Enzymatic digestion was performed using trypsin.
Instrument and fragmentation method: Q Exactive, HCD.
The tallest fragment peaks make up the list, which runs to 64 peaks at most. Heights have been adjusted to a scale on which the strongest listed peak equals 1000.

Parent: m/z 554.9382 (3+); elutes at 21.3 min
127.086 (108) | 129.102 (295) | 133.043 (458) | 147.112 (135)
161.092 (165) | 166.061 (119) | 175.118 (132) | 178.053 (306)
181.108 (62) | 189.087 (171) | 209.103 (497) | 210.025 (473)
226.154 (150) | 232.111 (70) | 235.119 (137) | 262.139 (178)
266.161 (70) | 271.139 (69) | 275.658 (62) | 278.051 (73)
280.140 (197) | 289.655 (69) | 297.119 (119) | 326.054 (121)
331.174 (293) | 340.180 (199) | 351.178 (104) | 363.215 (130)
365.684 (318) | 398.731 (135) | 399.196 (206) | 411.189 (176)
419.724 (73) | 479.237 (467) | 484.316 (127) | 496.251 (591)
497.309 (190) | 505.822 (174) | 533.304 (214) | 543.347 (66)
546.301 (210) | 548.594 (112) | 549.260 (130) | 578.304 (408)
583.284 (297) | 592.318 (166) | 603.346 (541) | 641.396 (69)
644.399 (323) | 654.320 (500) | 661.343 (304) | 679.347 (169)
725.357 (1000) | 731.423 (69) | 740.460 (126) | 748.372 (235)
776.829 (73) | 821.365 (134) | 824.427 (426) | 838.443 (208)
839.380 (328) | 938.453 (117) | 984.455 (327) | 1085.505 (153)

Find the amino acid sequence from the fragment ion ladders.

Precursor m/z 554.9382, charge 3+, neutral mass 1661.793 Da.

Start at 19.018 (water plus a proton) and follow the y series from the C-terminus:
y2 262.139: +243.121 = possibly D + K, or R + S (order not shown)
y3 399.196: +137.057 = H
y4 496.251: +97.055 = P
y5 583.284: +87.033 = S
y6 654.320: +71.036 = A
y7 725.357: +71.037 = A
y8 824.427: +99.070 = V
y9 984.455: +160.028 = C(+57.02)
y10 1085.505: +101.050 = T
Last y ion to MH+: 577.30 = residues left unassigned

b ions in order from the N-terminus, measured from a proton (1.007):
b2 209.103: +208.096 = possibly A + H (order not shown)
b3 280.140: +71.037 = A
b4 351.178: +71.038 = A
b5 479.237: +128.059 = Q
b6 578.304: +99.067 = V
b7 679.347: +101.043 = T
b8 839.380: +160.033 = C(+57.02)
b9 938.453: +99.073 = V

These steps get as far as [208.096 Da]AAQVTC[Carbamidomethyl]VAASPH[243.121 Da], leaving the gaps open.

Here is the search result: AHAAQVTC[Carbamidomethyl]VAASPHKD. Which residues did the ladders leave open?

AH accounts for the 208.096 gap (calc. 208.096).
KD accounts for the 243.121 gap (calc. 243.122).
Peptide mass: 1661.794 Da (calculated).

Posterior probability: 0.99
Peaks accounted for: immonium C(cam) at 133.043, a(2) at 181.108, b(2) at 209.103, internal PH at 235.119, y(2) at 262.139, internal HK at 266.161, internal AAQ at 271.139, b(3) at 280.140, b(6)++ at 289.655, b(7)-H2O++ at 331.174, b(7)++ at 340.180, b(4) at 351.178, internal PHK at 363.215, y(3) at 399.196, b(8)-H2O++ at 411.189, b(5) at 479.237, y(4) at 496.251, p-NH3+++ at 549.260, b(6) at 578.304, y(5) at 583.284, y(6) at 654.320, b(7)-H2O at 661.343, b(7) at 679.347, y(7) at 725.357, b(8)-H2O at 821.365, y(8) at 824.427, b(8) at 839.380, b(9) at 938.453, y(9) at 984.455, y(10) at 1085.505